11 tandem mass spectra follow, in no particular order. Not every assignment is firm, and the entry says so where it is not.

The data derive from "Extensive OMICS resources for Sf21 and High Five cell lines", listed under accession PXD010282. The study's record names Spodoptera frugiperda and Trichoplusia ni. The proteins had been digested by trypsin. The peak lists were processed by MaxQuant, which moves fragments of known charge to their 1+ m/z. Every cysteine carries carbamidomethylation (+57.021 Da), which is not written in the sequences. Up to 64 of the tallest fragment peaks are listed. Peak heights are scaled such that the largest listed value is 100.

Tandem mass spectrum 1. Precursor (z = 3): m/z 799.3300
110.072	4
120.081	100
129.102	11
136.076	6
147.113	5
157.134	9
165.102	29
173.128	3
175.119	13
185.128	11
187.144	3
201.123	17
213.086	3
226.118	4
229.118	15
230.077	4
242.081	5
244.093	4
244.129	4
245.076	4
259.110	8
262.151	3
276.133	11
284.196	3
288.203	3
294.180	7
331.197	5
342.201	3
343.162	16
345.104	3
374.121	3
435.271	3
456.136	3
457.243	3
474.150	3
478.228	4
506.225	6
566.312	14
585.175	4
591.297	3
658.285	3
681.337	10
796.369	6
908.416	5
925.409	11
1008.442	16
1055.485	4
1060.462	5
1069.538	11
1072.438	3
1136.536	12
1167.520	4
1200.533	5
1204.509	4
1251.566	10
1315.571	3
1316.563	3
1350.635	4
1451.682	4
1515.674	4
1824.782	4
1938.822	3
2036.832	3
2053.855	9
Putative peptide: FQDN[+0.9840]DEETVDKM[+15.9949]EDDMFLR at M+2
Match confidence: very likely
Other candidates: none
Modifications: deamidation on N4 and oxidation on M12
Backbone bonds with an ion: 12 of 18
Protein: DNA-directed RNA polymerase subunit (LOC118270285, A0A2H1W8D6)
Ions assigned:
120.081  imm F
1008.442  y8-CH4SO
566.312  y4
175.119  y1
1136.536  y9-CH4SO
925.409  y7
276.133  b2
1251.566  y10-CH4SO
681.337  y5
259.110  b2-NH3
796.369  y6
1200.533  y9
1515.674  y12
1451.682  y12-CH4SO
1350.635  y11-CH4SO
288.203  y2
435.271  y3
1316.563  y10 M+1
658.285  y10 2+
1072.438  y8
374.121  DEE internal
1315.571  y10

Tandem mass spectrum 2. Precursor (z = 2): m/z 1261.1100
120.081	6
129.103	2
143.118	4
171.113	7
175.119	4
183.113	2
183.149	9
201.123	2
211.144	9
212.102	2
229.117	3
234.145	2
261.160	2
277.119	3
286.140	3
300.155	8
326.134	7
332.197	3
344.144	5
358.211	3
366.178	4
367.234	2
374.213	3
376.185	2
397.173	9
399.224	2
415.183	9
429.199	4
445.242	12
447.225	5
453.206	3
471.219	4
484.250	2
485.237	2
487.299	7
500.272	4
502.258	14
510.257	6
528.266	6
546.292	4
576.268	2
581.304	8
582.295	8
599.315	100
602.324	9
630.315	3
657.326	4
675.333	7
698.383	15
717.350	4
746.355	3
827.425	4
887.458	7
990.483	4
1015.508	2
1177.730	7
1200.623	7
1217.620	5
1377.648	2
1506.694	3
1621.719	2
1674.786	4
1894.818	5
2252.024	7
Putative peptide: EVDALFVAGQECPLYEVPGPNSK at M+2
Match confidence: near certain
Other candidates: none
Modifications: only the fixed ones
Backbone bonds with an ion: 14 of 22
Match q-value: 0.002
Ions assigned:
599.315  y6
698.383  y7
502.258  y5
445.242  y4
397.173  b4-H2O
183.149  PL-CO internal
211.144  PL internal
415.183  b4
300.155  DAL internal
582.295  y6-NH3
581.304  y6-H2O
326.134  b3-H2O
675.333  b6
1200.623  y11
171.113  VA internal
528.266  b5
510.257  b5-H2O
120.081  imm F
447.225  DALF internal
344.144  b3
500.272  a5
1674.786  y15
143.118  VA-CO internal
827.425  y8
366.178  PGPN internal
657.326  b6-H2O
990.483  y9
332.197  ALF internal
453.206  PGPNS internal
286.140  VDA internal
229.117  b2
129.103  y1-H2O
212.102  PN internal
399.224  VDAL internal
201.123  a2
234.145  y2
485.237  y5-NH3
261.160  LF internal
484.250  y5-H2O

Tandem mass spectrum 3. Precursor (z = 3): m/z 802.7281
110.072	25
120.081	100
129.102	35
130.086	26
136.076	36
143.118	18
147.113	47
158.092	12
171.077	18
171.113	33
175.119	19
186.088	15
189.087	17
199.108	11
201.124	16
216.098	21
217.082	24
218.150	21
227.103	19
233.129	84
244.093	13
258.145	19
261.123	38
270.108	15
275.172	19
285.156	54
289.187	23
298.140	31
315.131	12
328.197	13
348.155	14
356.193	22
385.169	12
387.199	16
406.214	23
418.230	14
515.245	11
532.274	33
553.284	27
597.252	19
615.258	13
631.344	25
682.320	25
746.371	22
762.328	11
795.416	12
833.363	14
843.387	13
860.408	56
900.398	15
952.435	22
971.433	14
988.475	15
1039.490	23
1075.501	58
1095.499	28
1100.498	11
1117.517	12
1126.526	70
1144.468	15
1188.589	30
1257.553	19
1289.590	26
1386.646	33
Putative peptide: VANAPEASETFVLSQNDVNEAAK at M+2
Match confidence: near certain
Other candidates: none
Modifications: none
Backbone bonds with an ion: 15 of 22
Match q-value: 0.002
Protein: Coatomer subunit gamma (LOC118280356, A0A2H1WIN6)
Ions assigned:
120.081  imm F
1075.501  y10
860.408  y8
285.156  b3
147.113  y1
129.102  y1-H2O
532.274  y5
171.113  b2
298.140  APE internal
1188.589  y11
130.086  y1-NH3
631.344  y6
217.082  SE internal
289.187  y3
746.371  y7
952.435  b10-H2O
356.193  b4
218.150  y2
216.098  SQ internal
227.103  PE internal
143.118  a2
189.087  SE-CO internal
201.124  y2-NH3
186.088  AN internal
988.475  y9
418.230  y4
244.093  NE internal
843.387  y8-NH3
615.258  PEASET internal
328.197  a4
158.092  AN-CO internal
385.169  PEAS internal
315.131  NEA internal
1117.517  b11
1100.498  b11-NH3
515.245  y5-NH3
199.108  PE-CO internal

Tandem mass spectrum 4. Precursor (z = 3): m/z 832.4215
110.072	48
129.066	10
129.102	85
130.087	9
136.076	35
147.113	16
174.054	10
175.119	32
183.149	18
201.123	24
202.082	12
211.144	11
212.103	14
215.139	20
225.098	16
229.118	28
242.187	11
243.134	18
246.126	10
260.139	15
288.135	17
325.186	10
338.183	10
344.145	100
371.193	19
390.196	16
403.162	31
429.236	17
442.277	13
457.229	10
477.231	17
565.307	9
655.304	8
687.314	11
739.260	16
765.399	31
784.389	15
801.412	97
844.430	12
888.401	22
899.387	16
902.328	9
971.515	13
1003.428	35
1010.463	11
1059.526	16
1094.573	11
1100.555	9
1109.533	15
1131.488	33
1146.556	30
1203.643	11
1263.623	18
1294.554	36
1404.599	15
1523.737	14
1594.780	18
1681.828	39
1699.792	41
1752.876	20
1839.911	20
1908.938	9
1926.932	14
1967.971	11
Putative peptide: VEDLKPIPDSHYEAVPNLSNEK at M+1
Match confidence: near certain
Other candidates: none
Modifications: none
Backbone bonds with an ion: 13 of 21
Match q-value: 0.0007
Ions assigned:
344.145  b3
801.412  y7
129.102  y1-H2O
110.072  imm H
1699.792  y15
136.076  imm Y
229.118  b2
201.123  a2
1263.623  y11
1594.780  b14
477.231  y4
429.236  a4
390.196  y3
147.113  y1
784.389  y7-NH3
1523.737  b13
971.515  y9
1094.573  b10
457.229  b4
325.186  PNL internal
1100.555  y10
130.087  y1-NH3
655.304  PNLSNE internal

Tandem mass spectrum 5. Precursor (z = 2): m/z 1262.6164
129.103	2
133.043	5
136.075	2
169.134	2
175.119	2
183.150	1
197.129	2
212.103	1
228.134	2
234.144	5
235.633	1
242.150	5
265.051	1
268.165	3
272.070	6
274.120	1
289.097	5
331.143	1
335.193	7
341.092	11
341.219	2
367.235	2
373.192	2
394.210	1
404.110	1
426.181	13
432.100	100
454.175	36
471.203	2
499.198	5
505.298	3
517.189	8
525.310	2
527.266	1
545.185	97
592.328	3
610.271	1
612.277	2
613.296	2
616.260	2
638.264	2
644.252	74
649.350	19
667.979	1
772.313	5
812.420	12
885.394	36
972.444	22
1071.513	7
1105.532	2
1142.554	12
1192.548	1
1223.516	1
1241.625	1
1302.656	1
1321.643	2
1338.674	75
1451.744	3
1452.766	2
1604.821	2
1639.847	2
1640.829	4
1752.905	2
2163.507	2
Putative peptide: CQ[-17.0265]CLVQLSTLPVAVCYGSGLTSK
Match confidence: likely
Other candidates: none
Ions assigned:
432.100  b3
545.185  b4
1338.674  y13
644.252  b5
885.394  b7
649.350  y7
1142.554  y11
812.420  y8
517.189  a4
1071.513  y10
335.193  y3
272.070  b2
772.313  b6
242.150  QL internal
234.144  y2
133.043  a1
592.328  y6
1451.744  y14
268.165  PVA internal
505.298  y5
367.235  PVAV internal
197.129  PV internal
228.134  VQ internal
1639.847  y16
341.219  LVQ internal
1752.905  y17
616.260  a5
1321.643  y13-NH3
136.075  imm Y
169.134  PV-CO internal
373.192  CLV internal
129.103  y1-H2O
527.266  PVAVC internal
1241.625  y12
404.110  a3
331.143  AVC internal
274.120  CL internal

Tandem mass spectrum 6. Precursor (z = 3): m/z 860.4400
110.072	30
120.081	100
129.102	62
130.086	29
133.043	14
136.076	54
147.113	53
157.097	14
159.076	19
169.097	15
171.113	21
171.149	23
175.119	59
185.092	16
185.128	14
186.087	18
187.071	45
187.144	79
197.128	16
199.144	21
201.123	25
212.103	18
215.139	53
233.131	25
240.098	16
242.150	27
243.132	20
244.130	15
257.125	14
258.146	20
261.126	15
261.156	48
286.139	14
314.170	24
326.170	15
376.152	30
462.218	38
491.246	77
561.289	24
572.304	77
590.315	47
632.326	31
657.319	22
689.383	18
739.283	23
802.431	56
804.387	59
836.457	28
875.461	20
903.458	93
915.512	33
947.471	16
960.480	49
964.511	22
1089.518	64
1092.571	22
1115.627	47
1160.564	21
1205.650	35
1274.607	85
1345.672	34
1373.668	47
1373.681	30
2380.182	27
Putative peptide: RLEEEFVGEANVLQQFVVTENK at M+1
Match confidence: near certain
Other candidates: none
Modifications: none
Backbone bonds with an ion: 16 of 21
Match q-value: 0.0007
Ions assigned:
120.081  imm F
903.458  b7
1274.607  b11
491.246  y4
572.304  y5-H2O
1089.518  b9
129.102  y1-H2O
804.387  b6
147.113  y1
215.139  LE-CO internal
960.480  b8
261.156  y2
590.315  y5
1373.668  b12
187.071  GE internal
1205.650  y10
1345.672  a12
130.086  y1-NH3
836.457  y7
242.150  LQ internal
201.123  VT internal
171.149  VV-CO internal
1092.571  y9
964.511  y8
657.319  b5
199.144  VV internal
1160.564  b10
243.132  LE internal
875.461  a7
159.076  GE-CO internal
689.383  y6
186.087  AN internal
244.130  y2-NH3
257.125  QQ internal
157.097  VG internal
286.139  VGE internal

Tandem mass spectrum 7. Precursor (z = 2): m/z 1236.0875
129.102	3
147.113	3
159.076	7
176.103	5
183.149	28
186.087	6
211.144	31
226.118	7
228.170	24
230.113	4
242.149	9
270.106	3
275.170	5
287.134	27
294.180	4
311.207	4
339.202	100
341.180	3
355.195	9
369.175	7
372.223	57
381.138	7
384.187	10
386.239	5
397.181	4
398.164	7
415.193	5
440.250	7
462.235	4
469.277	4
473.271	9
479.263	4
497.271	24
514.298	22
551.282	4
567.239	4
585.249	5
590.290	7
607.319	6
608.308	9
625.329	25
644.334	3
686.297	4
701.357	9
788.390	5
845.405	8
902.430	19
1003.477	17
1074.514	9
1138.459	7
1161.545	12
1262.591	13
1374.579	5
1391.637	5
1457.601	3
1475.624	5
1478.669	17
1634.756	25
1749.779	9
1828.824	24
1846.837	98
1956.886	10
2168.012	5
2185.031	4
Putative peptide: TGQPLQPN[+0.9840]GVSETSATGGSGGNTPGAK
Match confidence: very likely
Other candidates: none
Modifications: deamidation on N8
Backbone bonds with an ion: 22 of 26
Ions assigned:
339.202  QPL internal
1846.837  y21
372.223  y4
211.144  PL internal
183.149  PL-CO internal
287.134  b3
625.329  b6
1634.756  y19
1828.824  y21-H2O
497.271  b5
902.430  y11
1003.477  y12
1478.669  y17
1262.591  y15
1161.545  y14
384.187  b4
1956.886  y22-H2O
355.195  y4-NH3
1749.779  y20
608.308  b6-NH3
701.357  y8
473.271  y5
242.149  LQ internal
1074.514  y13
845.405  y10
226.118  QP internal
369.175  PN[+0.9840]GV internal
159.076  b2
398.164  QPN[+0.9840]G internal
607.319  b6-H2O
186.087  GQ internal
2168.012  y24-NH3
788.390  y9
1391.637  y16
585.249  PN[+0.9840]GVSE internal
275.170  y3
479.263  b5-H2O
2185.031  y24
469.277  a5
551.282  PLQPN[+0.9840] internal
230.113  ATG internal
644.334  y7
147.113  y1
270.106  b3-NH3
129.102  y1-H2O

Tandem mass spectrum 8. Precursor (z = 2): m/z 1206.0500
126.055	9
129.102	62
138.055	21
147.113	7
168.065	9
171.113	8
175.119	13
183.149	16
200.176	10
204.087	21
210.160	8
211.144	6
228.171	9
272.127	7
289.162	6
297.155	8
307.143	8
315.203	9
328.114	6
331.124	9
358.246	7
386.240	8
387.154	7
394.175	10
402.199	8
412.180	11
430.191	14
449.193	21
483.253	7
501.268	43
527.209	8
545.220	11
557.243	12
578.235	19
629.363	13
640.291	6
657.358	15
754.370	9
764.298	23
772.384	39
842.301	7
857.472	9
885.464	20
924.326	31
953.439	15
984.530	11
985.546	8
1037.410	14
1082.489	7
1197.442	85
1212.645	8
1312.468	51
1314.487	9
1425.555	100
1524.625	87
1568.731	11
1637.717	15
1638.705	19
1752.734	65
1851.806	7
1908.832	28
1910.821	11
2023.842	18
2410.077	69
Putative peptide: KVSADGVDIVLDCLCGEECNR at M+2
Match confidence: near certain
Other candidates: none
Modifications: only the fixed ones
Backbone bonds with an ion: 18 of 20
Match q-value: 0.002
Ions assigned:
1425.555  y11
1524.625  y12
1197.442  y9
1752.734  y14
1312.468  y10
501.268  b5
772.384  b8
924.326  y7
1908.832  y16
764.298  y6
449.193  y3
885.464  b9
578.235  y4
2023.842  y17
657.358  b7
1637.717  y13
1037.410  y8
629.363  a7
175.119  y1
984.530  b10
200.176  a2
331.124  SADG internal
315.203  b3
857.472  a9
228.171  b2
754.370  b8-H2O
1212.645  b12
210.160  b2-H2O
386.240  b4
1851.806  y15
387.154  DGVD internal
483.253  b5-H2O
358.246  a4
272.127  DGV internal
211.144  b2-NH3
289.162  y2

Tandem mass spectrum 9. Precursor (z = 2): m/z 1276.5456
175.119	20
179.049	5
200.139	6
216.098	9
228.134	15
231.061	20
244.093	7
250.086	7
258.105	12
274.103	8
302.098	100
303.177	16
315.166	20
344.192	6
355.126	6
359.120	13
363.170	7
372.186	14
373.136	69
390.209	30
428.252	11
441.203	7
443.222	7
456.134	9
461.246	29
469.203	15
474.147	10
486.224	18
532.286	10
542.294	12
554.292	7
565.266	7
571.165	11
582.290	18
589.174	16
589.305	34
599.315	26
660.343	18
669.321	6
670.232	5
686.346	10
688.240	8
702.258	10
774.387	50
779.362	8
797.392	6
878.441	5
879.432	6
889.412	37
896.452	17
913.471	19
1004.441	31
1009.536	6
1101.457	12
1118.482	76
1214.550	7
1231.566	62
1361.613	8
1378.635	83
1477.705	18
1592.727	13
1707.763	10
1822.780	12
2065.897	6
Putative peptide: DDAALN[+0.9840]GADDDVFLNDDNAGAASGAR at M+1
Match confidence: very likely
Other candidates: none
Modifications: deamidation on N6
Backbone bonds with an ion: 21 of 25
Protein: Eukaryotic translation initiation factor 4E-binding protein Mextli isoform X4 (LOC118273742, A0A9R0DQT7)
Ions assigned:
302.098  b3
1378.635  y14
1118.482  y12
373.136  b4
1231.566  y13
774.387  y9
889.412  y10
589.305  y7
1004.441  y11
390.209  y4
461.246  y5
231.061  b2
175.119  y1
1477.705  y15
486.224  b5
660.343  y8
303.177  y3
228.134  LN internal
359.120  N[+0.9840]GAD internal
1592.727  y16
1101.457  y12-NH3
1822.780  y18
1707.763  y17
532.286  y6
216.098  ASG internal
1361.613  y14-NH3
274.103  a3
1214.550  y13-NH3
244.093  N[+0.9840]GA internal
200.139  LN-CO internal
355.126  b4-H2O

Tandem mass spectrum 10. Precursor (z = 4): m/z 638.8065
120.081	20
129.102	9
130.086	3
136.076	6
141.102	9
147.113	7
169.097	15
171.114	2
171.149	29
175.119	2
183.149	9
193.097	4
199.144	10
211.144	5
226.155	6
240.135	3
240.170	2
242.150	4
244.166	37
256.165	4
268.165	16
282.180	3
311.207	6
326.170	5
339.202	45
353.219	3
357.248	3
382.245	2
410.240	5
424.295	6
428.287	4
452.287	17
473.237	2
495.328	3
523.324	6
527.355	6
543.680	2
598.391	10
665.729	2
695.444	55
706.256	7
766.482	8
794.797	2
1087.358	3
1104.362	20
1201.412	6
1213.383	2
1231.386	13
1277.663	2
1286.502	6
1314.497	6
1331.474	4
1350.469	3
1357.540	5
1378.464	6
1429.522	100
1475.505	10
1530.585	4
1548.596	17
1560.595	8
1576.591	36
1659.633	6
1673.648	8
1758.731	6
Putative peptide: VVGYADGECDPIDFPIAPAVAIPK + a calcium ion in place of two protons (+37.947 Da) (site open)
Match confidence: very likely
Other candidates: none
Ions assigned:
1429.522  b13
695.444  y7
339.202  APAV internal
244.166  y2
1576.591  b14
171.149  a2
120.081  imm F
1104.362  b10
452.287  PAVAI internal
1548.596  a14
268.165  PAV internal
169.097  AP internal
199.144  b2
598.391  y6
183.149  PI-CO internal
129.102  y1-H2O
141.102  AP-CO internal
766.482  y8
1673.648  b15
147.113  y1
527.355  y5
1314.497  b12
226.155  y2-H2O
1286.502  a12
1201.412  b11
136.076  imm Y
211.144  PI internal
326.170  DPI internal
242.150  AVA internal
428.287  y4
256.165  b3
357.248  y3
130.086  y1-NH3
282.180  PIA internal
353.219  IAPA internal
240.135  APA internal
473.237  PIDF internal
171.114  AV internal

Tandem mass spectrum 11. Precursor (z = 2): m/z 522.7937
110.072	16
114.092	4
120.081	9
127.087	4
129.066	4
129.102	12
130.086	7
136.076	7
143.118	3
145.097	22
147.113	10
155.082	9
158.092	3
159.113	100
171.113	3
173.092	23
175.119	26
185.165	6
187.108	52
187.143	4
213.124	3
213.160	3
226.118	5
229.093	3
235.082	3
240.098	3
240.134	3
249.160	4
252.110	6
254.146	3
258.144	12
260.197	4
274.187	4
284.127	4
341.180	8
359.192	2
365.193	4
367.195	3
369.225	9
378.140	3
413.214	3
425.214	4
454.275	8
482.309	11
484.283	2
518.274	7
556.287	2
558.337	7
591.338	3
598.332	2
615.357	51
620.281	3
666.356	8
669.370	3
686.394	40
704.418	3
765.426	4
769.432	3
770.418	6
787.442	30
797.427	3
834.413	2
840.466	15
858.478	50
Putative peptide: SVATAGGNIVR
Match confidence: near certain
Other candidates: none
Modifications: none
Backbone bonds with an ion: 7 of 10
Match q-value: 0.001
Termini: one end was not made by the enzyme
Ions assigned:
159.113  a2
187.108  b2
615.357  y6
858.478  y9
686.394  y7
787.442  y8
175.119  y1
173.092  AT internal
145.097  AT-CO internal
840.466  y9-H2O
258.144  b3
155.082  AT-H2O internal
341.180  b4-H2O
558.337  y5
185.165  IV-CO internal
770.418  y8-NH3
274.187  y2
129.066  AG internal
769.432  y8-H2O
240.134  b3-H2O
171.113  VA internal
143.118  VA-CO internal
229.093  GGN internal
213.160  IV internal
158.092  y1-NH3
669.370  y7-NH3
359.192  b4
484.283  y4-NH3
598.332  y6-NH3